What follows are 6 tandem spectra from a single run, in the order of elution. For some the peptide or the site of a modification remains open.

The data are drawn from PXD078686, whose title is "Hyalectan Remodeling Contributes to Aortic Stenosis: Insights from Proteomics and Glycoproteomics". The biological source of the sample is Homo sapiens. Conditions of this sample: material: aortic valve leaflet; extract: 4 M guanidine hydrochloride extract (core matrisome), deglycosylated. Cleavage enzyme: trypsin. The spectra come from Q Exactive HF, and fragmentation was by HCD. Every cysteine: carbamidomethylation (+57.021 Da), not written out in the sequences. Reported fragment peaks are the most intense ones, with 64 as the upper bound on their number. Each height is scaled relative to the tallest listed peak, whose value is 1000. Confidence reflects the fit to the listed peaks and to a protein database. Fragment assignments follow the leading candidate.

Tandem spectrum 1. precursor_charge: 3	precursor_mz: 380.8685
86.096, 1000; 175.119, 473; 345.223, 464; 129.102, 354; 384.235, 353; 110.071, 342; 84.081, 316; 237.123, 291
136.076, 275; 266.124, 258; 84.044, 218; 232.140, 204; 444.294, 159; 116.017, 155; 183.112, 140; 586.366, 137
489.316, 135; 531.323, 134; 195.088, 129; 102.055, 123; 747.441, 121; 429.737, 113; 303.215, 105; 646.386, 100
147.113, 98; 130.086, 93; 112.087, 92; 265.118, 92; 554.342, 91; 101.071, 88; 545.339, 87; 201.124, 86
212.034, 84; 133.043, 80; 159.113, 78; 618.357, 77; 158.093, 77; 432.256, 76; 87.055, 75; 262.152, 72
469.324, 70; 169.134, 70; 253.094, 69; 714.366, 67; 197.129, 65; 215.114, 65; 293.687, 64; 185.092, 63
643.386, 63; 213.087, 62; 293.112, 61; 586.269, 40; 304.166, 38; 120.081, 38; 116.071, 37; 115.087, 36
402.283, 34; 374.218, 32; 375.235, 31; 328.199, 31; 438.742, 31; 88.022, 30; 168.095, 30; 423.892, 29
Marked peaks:
86.096: L/I immonium
175.119: y1
237.123: a2
136.076: Y immonium
84.044: E-H2O immonium
102.055: E immonium
429.737: y8-H2O²⁺
112.087: R-NH3 immonium
265.118: b2
158.093: y1-NH3
432.256: y4
375.235: y3
438.742: y8²⁺
Possible peptides:
1) TYTITEGSLR (very low, 30%)
Observed mass: 1139.584 Da
Likely also present: RLNIGPSKVR (3+), giving b3 384.235, y3 402.283, y4 489.316, b5 554.342, y5 586.366, y6 643.386

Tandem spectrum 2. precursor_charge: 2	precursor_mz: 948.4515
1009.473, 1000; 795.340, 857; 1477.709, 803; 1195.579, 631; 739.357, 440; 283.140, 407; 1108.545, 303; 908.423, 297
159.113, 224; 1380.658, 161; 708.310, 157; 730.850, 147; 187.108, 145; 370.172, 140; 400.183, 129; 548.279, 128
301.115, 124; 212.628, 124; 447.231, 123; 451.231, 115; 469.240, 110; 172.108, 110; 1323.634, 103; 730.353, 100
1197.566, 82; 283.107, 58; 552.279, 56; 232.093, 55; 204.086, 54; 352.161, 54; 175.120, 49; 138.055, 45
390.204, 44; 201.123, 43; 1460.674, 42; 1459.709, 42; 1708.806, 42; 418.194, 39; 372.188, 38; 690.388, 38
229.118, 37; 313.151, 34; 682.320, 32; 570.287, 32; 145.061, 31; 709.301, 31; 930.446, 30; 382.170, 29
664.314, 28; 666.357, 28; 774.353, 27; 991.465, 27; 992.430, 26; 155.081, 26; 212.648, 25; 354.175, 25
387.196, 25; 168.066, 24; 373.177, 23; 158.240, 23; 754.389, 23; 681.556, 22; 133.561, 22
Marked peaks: -
Possible peptides: none found
Observed mass: 1894.888 Da

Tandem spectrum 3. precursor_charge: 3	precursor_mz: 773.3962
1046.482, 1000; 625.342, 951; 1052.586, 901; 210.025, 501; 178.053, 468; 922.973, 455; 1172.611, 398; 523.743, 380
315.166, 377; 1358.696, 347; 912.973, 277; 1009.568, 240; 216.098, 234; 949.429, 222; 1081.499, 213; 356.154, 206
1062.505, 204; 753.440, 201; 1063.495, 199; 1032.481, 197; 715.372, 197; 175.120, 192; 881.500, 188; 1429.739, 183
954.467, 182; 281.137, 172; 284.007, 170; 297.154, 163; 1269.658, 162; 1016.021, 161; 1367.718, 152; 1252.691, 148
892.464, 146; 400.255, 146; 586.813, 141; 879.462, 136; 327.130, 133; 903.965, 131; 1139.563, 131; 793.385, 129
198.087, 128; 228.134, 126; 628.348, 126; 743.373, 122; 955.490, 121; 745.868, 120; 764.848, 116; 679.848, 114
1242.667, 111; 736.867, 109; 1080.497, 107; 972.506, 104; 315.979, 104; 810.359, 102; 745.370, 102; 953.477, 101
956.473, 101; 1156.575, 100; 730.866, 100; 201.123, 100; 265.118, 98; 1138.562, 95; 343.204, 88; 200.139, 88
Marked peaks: -
Possible peptides: unidentified
Observed mass: 2317.167 Da

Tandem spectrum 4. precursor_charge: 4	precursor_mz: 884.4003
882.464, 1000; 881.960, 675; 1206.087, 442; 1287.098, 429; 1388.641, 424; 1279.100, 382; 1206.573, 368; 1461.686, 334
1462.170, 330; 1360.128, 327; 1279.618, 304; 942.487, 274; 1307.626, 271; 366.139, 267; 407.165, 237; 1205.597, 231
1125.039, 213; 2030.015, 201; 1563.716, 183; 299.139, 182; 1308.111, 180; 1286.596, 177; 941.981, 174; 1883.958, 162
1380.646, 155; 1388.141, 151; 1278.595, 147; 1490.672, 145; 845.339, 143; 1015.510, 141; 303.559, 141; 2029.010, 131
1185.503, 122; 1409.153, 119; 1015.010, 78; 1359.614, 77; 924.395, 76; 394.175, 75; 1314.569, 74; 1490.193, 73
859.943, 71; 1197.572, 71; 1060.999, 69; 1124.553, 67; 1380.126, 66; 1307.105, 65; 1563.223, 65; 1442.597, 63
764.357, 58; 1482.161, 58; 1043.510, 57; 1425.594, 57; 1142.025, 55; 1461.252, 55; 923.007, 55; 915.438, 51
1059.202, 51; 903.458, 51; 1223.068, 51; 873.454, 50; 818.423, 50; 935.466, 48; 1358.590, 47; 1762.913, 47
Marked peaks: -
Possible peptides: not identified
Observed mass: 3533.572 Da
A peptide near this m/z would explain some peaks: YYQENFCEQICSK (2+), giving y3 394.175, y6 764.357, y7 924.395, y9 1185.503, y11 1442.597

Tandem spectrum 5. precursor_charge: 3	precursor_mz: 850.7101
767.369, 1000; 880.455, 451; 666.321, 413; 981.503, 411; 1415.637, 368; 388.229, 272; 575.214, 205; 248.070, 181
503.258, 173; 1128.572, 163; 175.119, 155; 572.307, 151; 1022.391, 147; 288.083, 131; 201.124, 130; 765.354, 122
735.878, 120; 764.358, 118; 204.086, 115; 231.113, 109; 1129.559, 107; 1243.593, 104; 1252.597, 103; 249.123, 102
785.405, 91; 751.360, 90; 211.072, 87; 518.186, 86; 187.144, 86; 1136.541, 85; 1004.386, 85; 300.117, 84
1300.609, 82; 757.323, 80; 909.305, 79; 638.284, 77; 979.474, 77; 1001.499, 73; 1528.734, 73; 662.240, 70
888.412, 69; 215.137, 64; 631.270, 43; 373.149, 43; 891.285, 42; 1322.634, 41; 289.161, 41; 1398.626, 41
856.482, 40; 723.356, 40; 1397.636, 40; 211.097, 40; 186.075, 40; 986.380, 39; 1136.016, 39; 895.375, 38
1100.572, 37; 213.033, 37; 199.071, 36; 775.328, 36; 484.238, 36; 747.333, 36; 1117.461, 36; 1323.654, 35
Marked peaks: -
Possible peptides: no peptide assigned
Observed mass: 2549.108 Da

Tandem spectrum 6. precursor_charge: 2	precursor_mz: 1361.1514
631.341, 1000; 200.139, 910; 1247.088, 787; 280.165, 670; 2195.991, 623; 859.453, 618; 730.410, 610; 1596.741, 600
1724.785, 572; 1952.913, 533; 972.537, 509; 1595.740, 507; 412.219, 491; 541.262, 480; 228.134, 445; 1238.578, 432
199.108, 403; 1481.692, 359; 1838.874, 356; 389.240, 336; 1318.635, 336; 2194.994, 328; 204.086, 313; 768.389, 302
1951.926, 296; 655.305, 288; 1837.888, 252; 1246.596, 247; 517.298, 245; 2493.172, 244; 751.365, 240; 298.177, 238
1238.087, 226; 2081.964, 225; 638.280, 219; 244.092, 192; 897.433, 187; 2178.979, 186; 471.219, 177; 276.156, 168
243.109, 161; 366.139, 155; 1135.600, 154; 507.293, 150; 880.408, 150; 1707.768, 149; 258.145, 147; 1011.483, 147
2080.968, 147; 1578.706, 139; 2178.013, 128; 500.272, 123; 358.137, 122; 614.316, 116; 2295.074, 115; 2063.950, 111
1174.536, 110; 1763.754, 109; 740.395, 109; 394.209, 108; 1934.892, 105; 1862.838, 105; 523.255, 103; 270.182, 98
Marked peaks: -
Possible peptides: unknown
Observed mass: 2720.288 Da